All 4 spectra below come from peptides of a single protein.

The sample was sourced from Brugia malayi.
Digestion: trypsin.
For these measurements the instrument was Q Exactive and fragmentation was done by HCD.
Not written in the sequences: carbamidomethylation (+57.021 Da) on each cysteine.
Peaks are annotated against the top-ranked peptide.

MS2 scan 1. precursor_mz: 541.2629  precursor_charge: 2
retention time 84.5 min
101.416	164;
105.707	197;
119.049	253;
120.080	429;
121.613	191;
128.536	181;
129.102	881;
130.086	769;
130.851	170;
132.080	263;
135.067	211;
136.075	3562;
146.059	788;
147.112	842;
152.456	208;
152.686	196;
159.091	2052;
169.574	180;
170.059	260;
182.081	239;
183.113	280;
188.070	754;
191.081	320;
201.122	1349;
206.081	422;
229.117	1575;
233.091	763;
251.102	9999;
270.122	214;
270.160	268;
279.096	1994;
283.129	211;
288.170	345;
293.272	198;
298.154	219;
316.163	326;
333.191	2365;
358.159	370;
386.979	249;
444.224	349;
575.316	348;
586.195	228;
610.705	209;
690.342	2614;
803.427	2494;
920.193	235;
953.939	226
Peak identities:
- y1, 147.112
- y2, 333.191
- y4, 575.316
- y5, 690.342
- y6, 803.427
- b2, 279.096
- y1-H2O, 129.102
- y1-NH3, 130.086
- y2-NH3, 316.163
- y3-H2O, 444.224
- a2, 251.102
- int ID-CO, 201.122
- int ID, 229.117
- int DLE, 358.159
- imm Y, 136.075
- imm W, 159.091
Proposed sequence: DYIDLEWK [almost certain]

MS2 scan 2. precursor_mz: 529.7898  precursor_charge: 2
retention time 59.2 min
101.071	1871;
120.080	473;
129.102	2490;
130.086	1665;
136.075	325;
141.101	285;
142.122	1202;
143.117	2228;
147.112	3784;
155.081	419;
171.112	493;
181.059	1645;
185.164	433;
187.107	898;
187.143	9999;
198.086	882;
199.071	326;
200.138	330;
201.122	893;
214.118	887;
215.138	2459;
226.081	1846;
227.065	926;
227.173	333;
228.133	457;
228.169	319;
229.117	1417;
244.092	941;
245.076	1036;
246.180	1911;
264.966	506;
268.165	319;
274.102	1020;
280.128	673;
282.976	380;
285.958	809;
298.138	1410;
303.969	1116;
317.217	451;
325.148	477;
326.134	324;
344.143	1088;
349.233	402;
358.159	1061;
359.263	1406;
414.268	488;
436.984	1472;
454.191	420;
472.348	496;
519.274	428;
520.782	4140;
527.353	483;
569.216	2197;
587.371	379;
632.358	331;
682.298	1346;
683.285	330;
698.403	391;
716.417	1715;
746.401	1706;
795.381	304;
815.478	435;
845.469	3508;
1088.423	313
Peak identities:
- y1, 147.112
- y2, 246.180
- y3, 359.263
- y4, 472.348
- y5, 587.371
- y6, 716.417
- y7, 815.478
- b2, 244.092
- y1-H2O, 129.102
- y1-NH3, 130.086
- y2-H2O, 228.169
- y6-H2O, 698.403
- b2-H2O, 226.081
- b2-NH3, 227.065
- b3-H2O, 325.148
- b3-NH3, 326.134
- b4-H2O, 454.191
- b5-H2O, 569.216
- b6-H2O, 682.298
- b6-NH3, 683.285
- b7-H2O, 795.381
- a1, 101.071
- parent-H2O^2, 520.782
- int DVE, 344.143
- int EDI, 358.159
Proposed sequence: QDVEDIIVK [almost certain]
Apparently also in the isolation window: TIVNLSDAVK/2 at m/z 530.31, with b2 215.138, y3 317.217, y5 519.274, y6 632.358, y7 746.401, y8 845.469

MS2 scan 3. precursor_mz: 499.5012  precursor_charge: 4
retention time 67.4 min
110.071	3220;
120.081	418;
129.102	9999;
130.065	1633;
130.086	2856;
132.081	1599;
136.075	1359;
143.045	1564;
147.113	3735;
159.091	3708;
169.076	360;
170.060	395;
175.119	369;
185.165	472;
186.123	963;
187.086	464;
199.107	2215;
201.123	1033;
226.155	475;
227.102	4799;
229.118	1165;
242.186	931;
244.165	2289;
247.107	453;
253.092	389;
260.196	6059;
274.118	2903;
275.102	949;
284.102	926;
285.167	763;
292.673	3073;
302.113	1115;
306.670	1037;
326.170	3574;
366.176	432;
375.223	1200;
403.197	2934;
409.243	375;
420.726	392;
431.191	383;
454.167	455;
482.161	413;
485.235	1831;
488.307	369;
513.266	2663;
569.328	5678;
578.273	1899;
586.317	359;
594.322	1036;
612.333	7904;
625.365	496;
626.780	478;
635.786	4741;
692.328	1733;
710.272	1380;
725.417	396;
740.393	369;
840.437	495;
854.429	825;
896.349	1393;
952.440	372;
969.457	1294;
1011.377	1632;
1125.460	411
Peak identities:
- y1, 147.113
- y2, 260.196
- y3, 375.223
- y4, 488.307
- y5, 625.365
- y6, 740.393
- y7, 854.429
- y8, 969.457
- y8^2, 485.235
- y9^2, 578.273
- y10^2, 635.786
- y11^2, 692.328
- b5, 513.266
- b6, 612.333
- b6^2, 306.670
- b7, 725.417
- b8, 840.437
- b8^2, 420.726
- y1-H2O, 129.102
- y1-NH3, 130.086
- y2-H2O, 242.186
- y8-NH3, 952.440
- y10-H2O^2, 626.780
- b6-H2O, 594.322
- int GK, 186.123
- int PE-CO, 199.107
- int EV-CO, 201.123
- int KP, 226.155
- int PE, 227.102
- int EV, 229.118
- int DH, 253.092
- int DW-CO, 274.118
- int DW, 302.113
- int PEV, 326.170
- int DHI, 366.176
- int DNDH, 482.161
- imm H, 110.071
- imm W, 159.091
Proposed sequence: TGKPEVIDWDNDHIDLK [almost certain]

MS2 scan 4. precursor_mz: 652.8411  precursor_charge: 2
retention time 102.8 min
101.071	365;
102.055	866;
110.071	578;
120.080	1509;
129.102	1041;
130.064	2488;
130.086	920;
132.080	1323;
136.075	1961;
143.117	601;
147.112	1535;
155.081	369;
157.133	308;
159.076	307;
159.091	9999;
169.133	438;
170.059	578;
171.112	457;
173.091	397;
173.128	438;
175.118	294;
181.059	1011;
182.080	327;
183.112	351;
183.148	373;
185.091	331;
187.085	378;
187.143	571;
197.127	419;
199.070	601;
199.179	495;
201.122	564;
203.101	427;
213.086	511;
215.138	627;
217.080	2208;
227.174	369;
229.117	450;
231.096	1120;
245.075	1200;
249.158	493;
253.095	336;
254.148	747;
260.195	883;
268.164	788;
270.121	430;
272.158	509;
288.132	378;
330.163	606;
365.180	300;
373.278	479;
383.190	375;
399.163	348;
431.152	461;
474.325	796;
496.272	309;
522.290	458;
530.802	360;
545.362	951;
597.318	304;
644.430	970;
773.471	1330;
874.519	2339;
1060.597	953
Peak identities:
- y1, 147.112
- y2, 260.195
- y3, 373.278
- y4, 474.325
- y5, 545.362
- y6, 644.430
- y7, 773.471
- y8, 874.519
- y9, 1060.597
- y9^2, 530.802
- b2, 245.075
- b3, 431.152
- y1-H2O, 129.102
- y1-NH3, 130.086
- y9-NH3^2, 522.290
- a2, 217.080
- int VA-CO, 143.117
- int AT-H2O, 155.081
- int VA, 171.112
- int AT, 173.091
- int TL-CO, 187.143
- int TL-H2O, 197.127
- int LI-CO, 199.179
- int EV-CO, 201.122
- int TE-CO, 203.101
- int TE-H2O, 213.086
- int TL, 215.138
- int LI, 227.174
- int EV, 229.117
- int TE, 231.096
- int VAT-H2O, 254.148
- int WT-H2O, 270.121
- int VAT, 272.158
- int WT, 288.132
- int TEV, 330.163
- imm E, 102.055
- imm W, 159.091
Proposed sequence: DEWTEVATLIK [almost certain]

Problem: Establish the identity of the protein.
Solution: non-specific serine/threonine protein kinase (bma-unc-22, A0A0K0JSP5).